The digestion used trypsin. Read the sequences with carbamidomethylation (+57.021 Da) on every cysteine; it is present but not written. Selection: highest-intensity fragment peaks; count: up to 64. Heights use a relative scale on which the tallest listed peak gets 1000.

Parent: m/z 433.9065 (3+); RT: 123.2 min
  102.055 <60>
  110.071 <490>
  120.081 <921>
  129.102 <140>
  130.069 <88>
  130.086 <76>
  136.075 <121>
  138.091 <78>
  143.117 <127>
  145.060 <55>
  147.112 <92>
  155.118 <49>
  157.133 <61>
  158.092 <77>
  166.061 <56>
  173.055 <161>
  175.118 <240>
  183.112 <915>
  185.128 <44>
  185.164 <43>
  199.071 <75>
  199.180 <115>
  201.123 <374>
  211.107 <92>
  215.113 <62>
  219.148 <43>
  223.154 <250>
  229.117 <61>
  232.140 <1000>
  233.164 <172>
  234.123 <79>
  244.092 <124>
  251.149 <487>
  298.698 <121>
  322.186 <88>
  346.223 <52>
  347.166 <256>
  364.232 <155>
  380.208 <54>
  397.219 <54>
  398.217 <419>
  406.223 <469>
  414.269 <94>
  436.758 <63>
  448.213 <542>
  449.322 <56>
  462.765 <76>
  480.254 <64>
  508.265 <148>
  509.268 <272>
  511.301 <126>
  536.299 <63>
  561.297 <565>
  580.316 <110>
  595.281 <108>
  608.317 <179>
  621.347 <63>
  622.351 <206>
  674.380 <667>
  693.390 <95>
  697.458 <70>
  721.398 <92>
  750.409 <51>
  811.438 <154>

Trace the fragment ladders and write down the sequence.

The 3+ precursor at m/z 433.9065 corresponds to a neutral mass of 1298.698 Da.

y ions: C-terminus first, starting mass water plus a proton (19.018):
y1 175.118: +156.100 = R
y2 232.140: +57.022 = G
y3 347.166: +115.026 = D
y4 448.213: +101.047 = T
y5 561.297: +113.084 = L/I
y6 674.380: +113.083 = L/I
y7 811.438: +137.058 = H
Interval from the last y ion to the full peptide (MH+): 488.27 = a gap (residues unknown)

Putting the steps together: [gap 488.27]HLLTDGR. This is not a full sequence. L stands for leucine or isoleucine, which have the same mass.

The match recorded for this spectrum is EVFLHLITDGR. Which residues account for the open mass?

EVFL weighs 488.263, for the gap of 488.27.
Peptide mass: 1298.698 Da (calculated).

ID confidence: secure
Assignments: 102.055 -> a1, 110.071 -> immonium H, 120.081 -> immonium F, 145.060 -> int. DG-CO, 158.092 -> y1-NH3, 173.055 -> int. DG, 175.118 -> y1, 201.123 -> a2, 211.107 -> b2-H2O, 215.113 -> y2-NH3, 223.154 -> int. LH-CO, 229.117 -> b2, 232.140 -> y2, 251.149 -> int. LH, 347.166 -> y3, 364.232 -> int. LHL, 397.219 -> y7-H2O++, 398.217 -> int. FLH, 406.223 -> y7++, 448.213 -> y4, 462.765 -> y8++, 511.301 -> int. FLHL, 536.299 -> y9++, 561.297 -> y5, 608.317 -> b5-H2O, 674.380 -> y6, 721.398 -> b6-H2O, 811.438 -> y7